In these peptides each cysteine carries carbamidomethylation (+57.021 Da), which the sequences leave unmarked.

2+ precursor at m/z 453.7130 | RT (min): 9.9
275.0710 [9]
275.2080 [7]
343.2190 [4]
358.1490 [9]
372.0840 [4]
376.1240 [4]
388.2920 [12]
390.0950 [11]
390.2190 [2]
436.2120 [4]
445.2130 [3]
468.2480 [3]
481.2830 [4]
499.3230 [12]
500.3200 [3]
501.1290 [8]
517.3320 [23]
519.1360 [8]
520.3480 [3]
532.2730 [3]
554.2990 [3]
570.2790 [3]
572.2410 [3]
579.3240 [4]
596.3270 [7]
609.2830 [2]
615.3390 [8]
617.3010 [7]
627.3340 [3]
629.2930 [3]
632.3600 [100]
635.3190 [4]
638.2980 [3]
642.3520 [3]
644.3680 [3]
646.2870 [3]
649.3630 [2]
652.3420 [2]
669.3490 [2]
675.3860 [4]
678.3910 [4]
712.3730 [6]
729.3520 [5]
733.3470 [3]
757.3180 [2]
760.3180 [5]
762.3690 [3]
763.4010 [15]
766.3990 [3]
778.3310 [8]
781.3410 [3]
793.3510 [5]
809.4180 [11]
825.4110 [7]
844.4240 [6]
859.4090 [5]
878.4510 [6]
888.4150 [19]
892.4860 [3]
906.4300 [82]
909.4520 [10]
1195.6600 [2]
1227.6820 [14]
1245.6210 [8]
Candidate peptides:
* [Formyl]-DMDELKK (prob. 0.65)
Precursor neutral mass: 905.411 Da
Peak annotations: 275.0710 [b2] | 275.2080 [y2] | 372.0840 [b3-H2O] | 388.2920 [y3] | 390.0950 [b3] | 499.3230 [y4-H2O] | 501.1290 [b4-H2O] | 517.3320 [y4] | 519.1360 [b4] | 615.3390 [y5-NH3] | 632.3600 [y5] | 760.3180 [b6] | 763.4010 [y6]

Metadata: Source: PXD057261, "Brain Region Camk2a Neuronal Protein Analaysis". The biological source of the sample is Mus musculus. Brain tissue sonicated in urea/SDS lysis buffer, lipid and nucleic acid removal, pre-clearing, enrichment of azide-labelled proteins on DBCO agarose beads, digestion, desalting; nanoElute C18 25 cm, 32 min gradient, timsTOF Pro DDA-PASEF. Recorded for this sample: extract: BONCAT-labelled protein enrichment (DBCO beads). Peptides were generated by digestion with trypsin. Instrument = timsTOF Pro.